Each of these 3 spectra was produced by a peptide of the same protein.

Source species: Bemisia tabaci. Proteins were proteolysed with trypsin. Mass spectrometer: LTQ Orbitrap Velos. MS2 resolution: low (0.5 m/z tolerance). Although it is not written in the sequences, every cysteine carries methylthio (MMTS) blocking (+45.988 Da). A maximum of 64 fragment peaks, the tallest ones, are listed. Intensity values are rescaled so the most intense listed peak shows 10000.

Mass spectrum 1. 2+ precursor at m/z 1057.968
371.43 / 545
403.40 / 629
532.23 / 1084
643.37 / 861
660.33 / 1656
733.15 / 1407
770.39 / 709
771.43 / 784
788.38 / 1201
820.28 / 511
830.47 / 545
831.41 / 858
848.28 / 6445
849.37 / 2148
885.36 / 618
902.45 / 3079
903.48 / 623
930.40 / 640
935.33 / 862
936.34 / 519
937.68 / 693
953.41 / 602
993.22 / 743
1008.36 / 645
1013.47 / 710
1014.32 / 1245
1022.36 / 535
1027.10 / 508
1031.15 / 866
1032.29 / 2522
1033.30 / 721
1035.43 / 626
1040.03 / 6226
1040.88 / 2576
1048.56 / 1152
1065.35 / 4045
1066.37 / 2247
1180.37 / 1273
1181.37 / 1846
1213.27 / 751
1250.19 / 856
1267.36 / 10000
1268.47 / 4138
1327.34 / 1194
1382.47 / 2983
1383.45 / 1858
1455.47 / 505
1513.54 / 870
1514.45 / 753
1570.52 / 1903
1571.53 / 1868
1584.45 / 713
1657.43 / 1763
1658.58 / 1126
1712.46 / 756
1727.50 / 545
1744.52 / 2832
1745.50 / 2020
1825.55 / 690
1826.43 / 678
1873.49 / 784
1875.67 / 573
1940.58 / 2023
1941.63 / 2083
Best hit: KIESSGMDSDYNQQEIDR
Match probability: 0.99
Fragment ions: 532.23 y_4; 660.33 y_5; 733.15 b_7; 770.39 y_6-H2O; 788.38 y_6; 820.28 a_8; 830.47 b_8-H2O; 831.41 b_8-NH3; 848.28 b_8; 849.37 b_8 13C; 885.36 y_7-NH3; 902.45 y_7; 903.48 y_7 13C; 935.33 b_9; 936.34 b_9 13C; 1022.36 a_10; 1032.29 b_10-H2O; 1065.35 y_8; 1066.37 y_8 13C; 1180.37 y_9; 1213.27 b_11; 1267.36 y_10; 1268.47 y_10 13C; 1327.34 b_12; 1382.47 y_11; 1383.45 y_11 13C; 1455.47 b_13; 1513.54 y_12; 1514.45 y_12 13C; 1570.52 y_13; 1571.53 y_13 13C; 1657.43 y_14; 1658.58 y_14 13C; 1712.46 b_15; 1727.50 y_15-NH3; 1744.52 y_15; 1745.50 y_15 13C; 1825.55 b_16; 1826.43 b_16 13C; 1873.49 y_16; 1940.58 b_17; 1941.63 b_17 13C

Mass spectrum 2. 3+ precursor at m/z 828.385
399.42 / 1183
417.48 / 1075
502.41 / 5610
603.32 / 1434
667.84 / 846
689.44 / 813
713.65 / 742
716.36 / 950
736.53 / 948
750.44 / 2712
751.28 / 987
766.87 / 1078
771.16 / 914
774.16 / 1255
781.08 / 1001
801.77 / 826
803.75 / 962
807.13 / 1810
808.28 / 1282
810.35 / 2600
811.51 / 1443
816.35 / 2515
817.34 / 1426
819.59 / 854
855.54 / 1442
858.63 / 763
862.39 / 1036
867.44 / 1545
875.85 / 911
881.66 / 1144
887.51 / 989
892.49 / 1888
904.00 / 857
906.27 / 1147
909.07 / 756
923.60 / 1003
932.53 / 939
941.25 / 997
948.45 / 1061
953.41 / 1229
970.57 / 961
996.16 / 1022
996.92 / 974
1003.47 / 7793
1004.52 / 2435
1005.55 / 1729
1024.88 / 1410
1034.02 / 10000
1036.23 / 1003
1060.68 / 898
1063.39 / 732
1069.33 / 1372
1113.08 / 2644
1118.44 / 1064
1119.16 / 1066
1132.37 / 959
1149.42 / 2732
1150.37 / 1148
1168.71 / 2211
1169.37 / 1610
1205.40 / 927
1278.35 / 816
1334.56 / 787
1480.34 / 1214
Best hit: [Acetyl]-SESAGNWCLIESDPGVFTELIK
Match probability: 0.99
Fragment ions: 502.41 y_4; 603.32 y_5 or y_11++; 667.84 y_12++; 750.44 y_6; 751.28 y_6 13C; 774.16 b_7; 781.08 y_14++; 855.54 y_15++; 858.63 b_16-H2O++; 867.44 b_16++; 906.27 b_8-NH3 or y_8; 948.45 y_16++; 1003.47 y_9; 1004.52 y_9 13C; 1034.02 y_18++; 1036.23 b_9; 1069.33 y_19++; 1113.08 y_20++; 1118.44 y_10; 1132.37 b_10-NH3; 1149.42 b_10; 1150.37 b_10 13C; 1205.40 y_11; 1278.35 b_11; 1334.56 y_12; 1480.34 b_13

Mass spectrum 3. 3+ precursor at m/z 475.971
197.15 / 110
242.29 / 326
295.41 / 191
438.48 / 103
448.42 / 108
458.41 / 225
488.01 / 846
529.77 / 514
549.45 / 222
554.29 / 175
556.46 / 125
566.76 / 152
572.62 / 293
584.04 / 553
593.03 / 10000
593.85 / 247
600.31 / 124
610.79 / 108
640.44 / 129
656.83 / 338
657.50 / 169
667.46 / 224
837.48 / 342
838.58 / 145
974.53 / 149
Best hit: LKPIHGLIFLFK
Match probability: 0.99
Fragment ions: 242.29 b_2; 488.01 y_8++; 554.29 y_4; 584.04 y_10-H2O++; 593.03 y_10++; 656.83 y_11++; 667.46 y_5; 837.48 y_7; 838.58 y_7 13C; 974.53 y_8

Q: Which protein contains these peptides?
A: Ubiquitin carboxyl-terminal hydrolase (BEMITA_LOCUS3222, A0A9P0A4K2).

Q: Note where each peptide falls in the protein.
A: SESAGNWCLIESDPGVFTELIK (2-23), LKPIHGLIFLFK (46-57), KIESSGMDSDYNQQEIDR (243-260).

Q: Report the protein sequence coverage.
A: A total of 52 of 325 residues (16%).